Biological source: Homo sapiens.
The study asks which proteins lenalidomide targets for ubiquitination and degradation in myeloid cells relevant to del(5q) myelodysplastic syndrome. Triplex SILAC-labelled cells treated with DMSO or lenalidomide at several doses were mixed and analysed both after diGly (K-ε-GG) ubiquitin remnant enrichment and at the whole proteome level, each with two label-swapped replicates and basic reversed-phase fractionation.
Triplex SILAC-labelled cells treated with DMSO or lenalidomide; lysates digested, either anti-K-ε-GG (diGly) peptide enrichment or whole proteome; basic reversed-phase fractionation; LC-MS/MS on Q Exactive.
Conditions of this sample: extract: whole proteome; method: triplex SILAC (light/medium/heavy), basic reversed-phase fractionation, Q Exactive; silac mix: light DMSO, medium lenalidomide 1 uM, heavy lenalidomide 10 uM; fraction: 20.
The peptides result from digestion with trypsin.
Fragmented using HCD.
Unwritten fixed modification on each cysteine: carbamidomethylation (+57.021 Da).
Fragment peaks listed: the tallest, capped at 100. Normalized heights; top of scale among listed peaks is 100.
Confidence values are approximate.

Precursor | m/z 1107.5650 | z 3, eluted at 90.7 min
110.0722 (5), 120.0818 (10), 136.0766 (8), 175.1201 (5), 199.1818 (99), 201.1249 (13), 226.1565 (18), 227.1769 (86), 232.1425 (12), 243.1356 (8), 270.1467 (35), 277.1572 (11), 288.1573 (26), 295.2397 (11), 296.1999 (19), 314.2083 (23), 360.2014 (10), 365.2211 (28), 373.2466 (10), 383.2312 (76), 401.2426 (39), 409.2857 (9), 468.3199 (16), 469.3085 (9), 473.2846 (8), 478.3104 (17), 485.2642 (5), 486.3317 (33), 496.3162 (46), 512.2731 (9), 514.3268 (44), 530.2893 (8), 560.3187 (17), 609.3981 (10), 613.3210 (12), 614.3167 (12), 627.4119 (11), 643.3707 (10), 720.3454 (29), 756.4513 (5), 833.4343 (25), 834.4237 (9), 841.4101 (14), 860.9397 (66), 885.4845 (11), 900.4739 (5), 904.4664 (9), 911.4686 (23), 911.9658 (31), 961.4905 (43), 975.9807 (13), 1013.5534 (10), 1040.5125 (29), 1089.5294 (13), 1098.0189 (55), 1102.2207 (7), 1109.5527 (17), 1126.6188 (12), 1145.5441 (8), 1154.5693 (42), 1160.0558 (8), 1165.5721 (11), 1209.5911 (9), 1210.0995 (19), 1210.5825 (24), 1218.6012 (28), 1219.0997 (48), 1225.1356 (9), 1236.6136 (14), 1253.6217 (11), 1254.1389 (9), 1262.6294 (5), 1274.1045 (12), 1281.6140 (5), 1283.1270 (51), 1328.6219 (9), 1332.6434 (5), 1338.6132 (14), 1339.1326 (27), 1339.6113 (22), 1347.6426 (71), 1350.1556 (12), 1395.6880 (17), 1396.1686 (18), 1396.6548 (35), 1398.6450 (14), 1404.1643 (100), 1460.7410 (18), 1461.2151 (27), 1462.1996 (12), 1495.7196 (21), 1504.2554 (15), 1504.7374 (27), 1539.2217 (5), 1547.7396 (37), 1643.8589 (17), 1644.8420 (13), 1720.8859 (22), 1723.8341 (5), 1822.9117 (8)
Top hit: LLSSILEEQLDEETPKVCQFGALCSLQGR
Match confidence: confident, 99%
Theoretical neutral mass: 3319.6428 Da
Protein: Sacsin (SACS, Q9NZJ4)
Precursor neutral mass: 3319.673 Da
Assignments: 1404.1643: y24^2, 199.1818: a2, 227.1769: b2, 383.2312: b4-H2O, 1347.6426: y23^2, 860.9397: y15^2, 1098.0189: y19^2, 1283.1270: y22^2, 1219.0997: y21^2 13C, 496.3162: b5-H2O, 514.3268: b5, 961.4905: y9, 1154.5693: y20^2, 401.2426: b4, 1547.7396: y27^2, 1396.6548: y12, 270.1467: LSS-H2O internal, 486.3317: a5, 911.9658: y16^2 13C, 1040.5125: y18^2, 720.3454: y6, 1218.6012: y21^2, 1339.1326: y23-NH3^2, 288.1573: LSS internal, 833.4343: y7, 314.2083: b3, 911.4686: y16^2, 1720.8859: y15, 1495.7196: y13, 296.1999: b3-H2O, 1210.0995: y21-NH3^2, 226.1565: PK internal, 1460.7410: y25^2, 560.3187: y5, 1395.6880: y24-NH3^2, 1504.2554: y26^2, 1338.6132: y23-H2O^2, 1236.6136: y11, 1089.5294: y19-NH3^2, 201.1249: LS internal, 975.9807: y17^2, 1274.1045: y22-H2O^2, 613.3210: PKVCQ internal, 232.1425: y2, 1126.6188: b10, 627.4119: b6, 885.4845: b8, 360.2014: y3, 609.3981: b6-H2O, 120.0818: imm F, 373.2466: a4, 1013.5534: b9, 904.4664: y8, 1209.5911: y21-H2O^2, 1145.5441: y20-H2O^2, 473.2846: y4, 243.1356: LE internal, 175.1201: y1, 1539.2217: y27-NH3^2, 485.2642: ILEE internal, 756.4513: b7